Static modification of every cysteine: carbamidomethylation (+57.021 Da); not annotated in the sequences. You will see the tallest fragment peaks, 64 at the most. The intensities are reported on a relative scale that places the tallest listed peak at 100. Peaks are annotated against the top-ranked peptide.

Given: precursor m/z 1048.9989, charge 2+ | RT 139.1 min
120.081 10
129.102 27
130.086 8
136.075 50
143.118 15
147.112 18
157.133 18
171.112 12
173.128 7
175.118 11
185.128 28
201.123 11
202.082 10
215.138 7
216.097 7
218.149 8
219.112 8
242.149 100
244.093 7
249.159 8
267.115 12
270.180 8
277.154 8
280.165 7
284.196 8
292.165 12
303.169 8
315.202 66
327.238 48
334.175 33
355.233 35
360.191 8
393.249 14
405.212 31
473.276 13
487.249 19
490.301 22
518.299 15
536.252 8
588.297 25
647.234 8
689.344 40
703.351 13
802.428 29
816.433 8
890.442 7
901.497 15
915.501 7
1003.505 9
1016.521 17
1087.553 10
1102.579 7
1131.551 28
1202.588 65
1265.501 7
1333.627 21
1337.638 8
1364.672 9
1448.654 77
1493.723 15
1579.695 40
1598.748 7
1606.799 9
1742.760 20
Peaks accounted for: y1-H2O (129.102) | y1-NH3 (130.086) | immonium Y (136.075) | LG-CO internal (143.118) | y1 (147.112) | a2 (157.133) | LG internal (171.112) | b2 (185.128) | y2-NH3 (201.123) | LT internal (215.138) | y2 (218.149) | b3 (242.149) | LY-CO internal (249.159) | LY internal (277.154) | LGL internal (284.196) | y3 (315.202) | a4 (327.238) | GLY internal (334.175) | b4 (355.233) | y5 (487.249) | a5 (490.301) | b5 (518.299) | y6 (588.297) | y7 (689.344) | y8 (802.428) | y9 (901.497) | y10 (1016.521) | y11 (1131.551) | y12 (1202.588) | y13 (1333.627) | y14 (1448.654) | y15 (1579.695) | y16 (1742.760)
Leading candidate: ALGLYMN[+0.9840]MADDVLTTGDPAK
Confidence: 99%
Modifications: deamidation on N7 | Precursor error: +1.3 ppm | Intensity explained: 76% | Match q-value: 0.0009 | Precursor neutral mass: 2095.983 Da | Stretches of unproven order: A1-L2, G16-D17

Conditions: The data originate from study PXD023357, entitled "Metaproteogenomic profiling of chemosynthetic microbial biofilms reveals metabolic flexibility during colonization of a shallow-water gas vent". Sample conditions: organism: microbial mat metagenome (Epsilon- and Gammaproteobacteria); material: filamentous microbial biofilm; setting: shallow-water marine gas vent, about 3 m depth; extract: total protein, Laemmli buffer and urea, in-gel trypsin digest; method: label-free nanoLC-MS/MS, C18, Q Exactive HF, data-dependent acquisition. Proteins were subjected to digestion with trypsin.